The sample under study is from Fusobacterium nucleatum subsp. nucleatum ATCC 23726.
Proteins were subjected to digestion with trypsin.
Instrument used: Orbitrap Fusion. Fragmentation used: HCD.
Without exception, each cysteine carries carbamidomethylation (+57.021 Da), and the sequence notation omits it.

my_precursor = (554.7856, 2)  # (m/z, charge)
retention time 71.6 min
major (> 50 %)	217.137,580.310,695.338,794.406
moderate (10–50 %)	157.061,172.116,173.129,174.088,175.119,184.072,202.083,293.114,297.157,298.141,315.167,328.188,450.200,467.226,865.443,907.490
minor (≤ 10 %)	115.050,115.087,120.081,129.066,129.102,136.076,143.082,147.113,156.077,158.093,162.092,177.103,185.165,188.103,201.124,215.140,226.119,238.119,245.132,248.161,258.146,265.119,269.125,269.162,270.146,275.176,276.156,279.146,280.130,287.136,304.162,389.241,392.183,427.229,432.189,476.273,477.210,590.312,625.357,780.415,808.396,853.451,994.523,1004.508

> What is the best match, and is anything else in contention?
NSIVDIYER, near certain, 99%

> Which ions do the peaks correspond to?
794.41 (y6), 580.31 (y4), 695.34 (y5), 202.08 (b2), 175.12 (y1), 174.09 (a2), 297.16 (b3-H2O), 315.17 (b3), 907.49 (y7), 467.23 (y3), 173.13 (int. SI-CO), 184.07 (b2-H2O), 450.20 (y3-NH3), 328.19 (int. IVD), 293.11 (int. YE), 298.14 (b3-NH3), 136.08 (Imm-Y), 201.12 (int. SI), 287.14 (y2-NH3), 304.16 (y2), 265.12 (int. YE-CO), 392.18 (int. DIY), 994.52 (y8), 158.09 (y1-NH3)
Apparently also in the isolation window: MIAGFNSIEK [z=2] - 147.11 (y1), 245.13 (b2), 276.16 (y2), 389.24 (y3), 476.27 (y4), 590.31 (y5), 865.44 (y8)